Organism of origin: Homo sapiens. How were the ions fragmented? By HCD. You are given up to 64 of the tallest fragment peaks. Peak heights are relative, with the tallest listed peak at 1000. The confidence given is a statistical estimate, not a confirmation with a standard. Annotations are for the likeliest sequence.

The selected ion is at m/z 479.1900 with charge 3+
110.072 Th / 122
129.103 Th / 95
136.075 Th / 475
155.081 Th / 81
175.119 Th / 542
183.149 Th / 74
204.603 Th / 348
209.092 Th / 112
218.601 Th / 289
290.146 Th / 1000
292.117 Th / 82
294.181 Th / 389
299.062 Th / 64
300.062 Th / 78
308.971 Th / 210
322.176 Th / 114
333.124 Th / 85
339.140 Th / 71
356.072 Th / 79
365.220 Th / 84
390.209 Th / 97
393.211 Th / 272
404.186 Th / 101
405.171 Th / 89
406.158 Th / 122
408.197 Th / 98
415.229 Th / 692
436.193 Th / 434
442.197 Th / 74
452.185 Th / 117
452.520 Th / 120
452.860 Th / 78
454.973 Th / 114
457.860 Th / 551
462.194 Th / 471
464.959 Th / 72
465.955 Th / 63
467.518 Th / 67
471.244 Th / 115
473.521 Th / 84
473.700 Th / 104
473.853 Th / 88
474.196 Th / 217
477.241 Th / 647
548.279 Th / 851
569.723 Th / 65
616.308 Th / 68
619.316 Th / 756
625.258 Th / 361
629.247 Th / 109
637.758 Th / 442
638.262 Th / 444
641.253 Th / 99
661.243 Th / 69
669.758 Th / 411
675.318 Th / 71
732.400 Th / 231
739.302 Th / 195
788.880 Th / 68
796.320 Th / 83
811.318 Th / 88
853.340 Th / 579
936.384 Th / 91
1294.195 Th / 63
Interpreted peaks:
- y1+, 175.119
- y2+, 290.146
- y3+, 405.171
- y4+, 462.194
- y5+, 625.258
- y6+, 739.302
- y7+, 796.320
- y8+, 853.340
- y12++, 641.253
- y13++, 669.758
- b2+, 155.081
- b5+, 436.193
- b5++, 218.601
- b6++, 292.117
- b9+, 811.318
- b9++, 406.158
- y9-CH4SO+, 936.384
- y13-CH4SO++, 637.758
- y13-NH3++, 661.243
- a5+, 408.197
- p-CH4SO+++, 457.860
- p-NH3+++, 473.521
- internal-GGSH, 339.140
- immonium H, 110.072
- immonium Y, 136.075
- p-NH3+++ 13C, 473.853
- y13-CH4SO++ 13C, 638.262
ID: PGGSHM[+15.9949]GGNYGDDR
Probability: 90%
Modified residues: oxidation on M6
Precursor mass error: -7.0 ppm
Intensity explained: 52%
Bonds covered: 11 of 13
From protein: RNA-binding protein FUS (FUS, P35637)
Position in protein: 459-472
Protein's organism: Homo sapiens
Measured neutral mass: 1434.548 Da
Residues whose order the peaks leave open: G3-H5